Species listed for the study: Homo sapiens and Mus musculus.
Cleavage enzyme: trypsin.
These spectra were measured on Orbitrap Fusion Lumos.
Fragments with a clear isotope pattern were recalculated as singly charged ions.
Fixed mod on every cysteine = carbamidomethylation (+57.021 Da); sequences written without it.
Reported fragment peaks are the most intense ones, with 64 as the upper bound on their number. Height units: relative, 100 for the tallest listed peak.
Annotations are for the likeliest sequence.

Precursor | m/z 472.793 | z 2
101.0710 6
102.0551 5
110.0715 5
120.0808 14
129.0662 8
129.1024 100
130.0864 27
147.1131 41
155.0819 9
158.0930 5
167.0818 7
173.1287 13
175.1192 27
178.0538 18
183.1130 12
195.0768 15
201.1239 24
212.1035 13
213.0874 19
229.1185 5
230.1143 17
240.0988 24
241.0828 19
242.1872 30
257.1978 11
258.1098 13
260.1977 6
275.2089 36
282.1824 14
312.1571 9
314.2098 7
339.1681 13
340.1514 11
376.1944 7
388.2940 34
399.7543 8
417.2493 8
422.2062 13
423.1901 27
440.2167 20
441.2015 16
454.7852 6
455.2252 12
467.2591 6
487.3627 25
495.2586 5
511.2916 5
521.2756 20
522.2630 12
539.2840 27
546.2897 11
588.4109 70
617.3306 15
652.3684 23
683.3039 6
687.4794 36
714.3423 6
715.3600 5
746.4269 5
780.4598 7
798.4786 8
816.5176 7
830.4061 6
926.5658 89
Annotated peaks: y1 +K at 147.1131, y2 +K at 275.2089, y3 +L at 388.2940, y5 +SI at 588.4109, y6 +V at 687.4794, y7 +E at 816.5176, b2 +QE at 258.1098, b7 at 798.4786, y1-H2O at 129.1024, y1-NH3 at 130.0864, y2-H2O at 257.1978, b2-H2O at 240.0988, b2-NH3 at 241.0828, b3-H2O at 339.1681, b3-NH3 at 340.1514, b5-H2O at 539.2840, b6-H2O at 652.3684, b7-H2O at 780.4598, a1 at 101.0710, a2 at 230.1143, int SIL at 314.2098, E immonium at 102.0551
Best candidate: QEVSILKK
Est. probability: 99%
PTMs: none
Elemental formula: C42H77N11O13
Calculated monoisotopic mass: 943.5702 Da
Matched intensity: 48%
Neutral mass: 943.571 Da
Order not shown by the fragments: S4-I5